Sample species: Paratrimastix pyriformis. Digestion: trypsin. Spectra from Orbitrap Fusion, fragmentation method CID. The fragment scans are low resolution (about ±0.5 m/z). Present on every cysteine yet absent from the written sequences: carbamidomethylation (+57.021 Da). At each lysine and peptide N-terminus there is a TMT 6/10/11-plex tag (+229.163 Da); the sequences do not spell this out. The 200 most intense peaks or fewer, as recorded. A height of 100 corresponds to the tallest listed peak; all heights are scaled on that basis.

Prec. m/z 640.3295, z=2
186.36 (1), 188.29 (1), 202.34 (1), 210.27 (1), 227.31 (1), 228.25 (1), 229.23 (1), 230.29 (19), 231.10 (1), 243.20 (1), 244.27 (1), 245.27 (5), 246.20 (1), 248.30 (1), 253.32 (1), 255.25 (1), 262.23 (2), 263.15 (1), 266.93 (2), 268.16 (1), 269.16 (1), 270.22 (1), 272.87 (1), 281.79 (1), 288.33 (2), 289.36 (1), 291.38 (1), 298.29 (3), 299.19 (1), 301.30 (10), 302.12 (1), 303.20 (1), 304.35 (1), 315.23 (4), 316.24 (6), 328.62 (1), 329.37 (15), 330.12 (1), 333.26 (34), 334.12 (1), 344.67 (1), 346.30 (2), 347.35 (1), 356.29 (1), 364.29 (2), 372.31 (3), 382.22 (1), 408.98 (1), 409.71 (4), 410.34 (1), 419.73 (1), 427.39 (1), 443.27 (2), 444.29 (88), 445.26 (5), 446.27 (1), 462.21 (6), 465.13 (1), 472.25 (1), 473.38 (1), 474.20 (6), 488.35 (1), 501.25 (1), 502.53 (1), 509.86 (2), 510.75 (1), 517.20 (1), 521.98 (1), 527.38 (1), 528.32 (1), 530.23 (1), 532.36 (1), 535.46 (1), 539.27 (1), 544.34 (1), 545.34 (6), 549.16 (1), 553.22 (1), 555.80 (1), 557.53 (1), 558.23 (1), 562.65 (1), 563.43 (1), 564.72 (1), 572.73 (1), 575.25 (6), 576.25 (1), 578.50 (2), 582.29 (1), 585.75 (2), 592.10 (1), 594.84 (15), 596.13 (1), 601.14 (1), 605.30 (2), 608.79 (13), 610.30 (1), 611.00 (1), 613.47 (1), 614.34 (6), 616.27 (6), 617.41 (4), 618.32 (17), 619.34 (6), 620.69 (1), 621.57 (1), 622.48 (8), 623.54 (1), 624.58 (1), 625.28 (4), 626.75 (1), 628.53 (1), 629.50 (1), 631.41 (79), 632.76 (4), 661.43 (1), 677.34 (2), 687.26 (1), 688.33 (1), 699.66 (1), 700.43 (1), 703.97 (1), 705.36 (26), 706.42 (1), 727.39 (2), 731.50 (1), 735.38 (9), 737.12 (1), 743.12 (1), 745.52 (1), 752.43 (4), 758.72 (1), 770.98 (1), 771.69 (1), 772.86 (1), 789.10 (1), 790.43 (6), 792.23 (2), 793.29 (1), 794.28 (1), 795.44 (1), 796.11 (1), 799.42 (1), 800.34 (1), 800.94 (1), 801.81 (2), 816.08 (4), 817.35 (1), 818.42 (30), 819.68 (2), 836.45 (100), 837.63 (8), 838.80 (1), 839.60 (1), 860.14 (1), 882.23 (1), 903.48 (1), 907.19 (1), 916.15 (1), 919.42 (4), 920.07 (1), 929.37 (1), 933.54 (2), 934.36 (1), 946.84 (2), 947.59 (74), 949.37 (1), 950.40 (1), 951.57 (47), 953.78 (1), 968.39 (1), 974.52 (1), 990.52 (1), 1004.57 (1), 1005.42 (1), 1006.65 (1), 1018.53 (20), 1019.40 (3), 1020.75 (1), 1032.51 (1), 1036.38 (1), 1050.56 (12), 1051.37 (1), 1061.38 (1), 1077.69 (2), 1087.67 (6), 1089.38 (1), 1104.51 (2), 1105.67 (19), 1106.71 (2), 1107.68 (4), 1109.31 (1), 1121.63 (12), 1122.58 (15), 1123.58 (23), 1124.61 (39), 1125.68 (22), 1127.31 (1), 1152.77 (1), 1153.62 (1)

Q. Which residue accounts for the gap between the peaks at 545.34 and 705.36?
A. Gap of 160.02 observed, consistent with residue mass 160.03 for cysteine (C) with carbamidomethylation.

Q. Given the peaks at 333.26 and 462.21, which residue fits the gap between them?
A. The gap amounts to 128.95; the matching residue is glutamate (E) at residue mass 129.04.

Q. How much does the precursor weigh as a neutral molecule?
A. The calculation (m/z − 1.00728) × 2 returns 1278.644 Da.

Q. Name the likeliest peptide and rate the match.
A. VDTCIEASR, probability 99%

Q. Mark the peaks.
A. y2-NH3 at 245.27 | y5^2+ at 288.33 | a1 at 301.30 | y3-H2O at 315.23 | y3-NH3 at 316.24 | b1 at 329.37 | y3 at 333.26 | b2 at 444.29 | y4 at 462.21 | b3 at 545.34 | y5 at 575.25 | y5 M+1 at 576.25 | prec-H2O^2+ at 631.41 | b4 at 705.36 | b4 M+1 at 706.42 | y6 at 735.38 | a5 at 790.43 | b5 at 818.42 | y7 at 836.45 | y7 M+1 at 837.63 | b6 at 947.59 | y8 at 951.57 | b7 at 1018.53 | b7 M+1 at 1019.40 | b8-H2O at 1087.67 | b8 at 1105.67 | b8 M+1 at 1106.71

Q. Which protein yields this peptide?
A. Serine/threonine-protein phosphatase 2A 55 kDa regulatory subunit B (PAPYR_2024, A0ABQ8UQM3), residues 320 to 328.

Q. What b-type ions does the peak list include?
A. b1, b2, b3, b4, b5, b6, b7 and b8.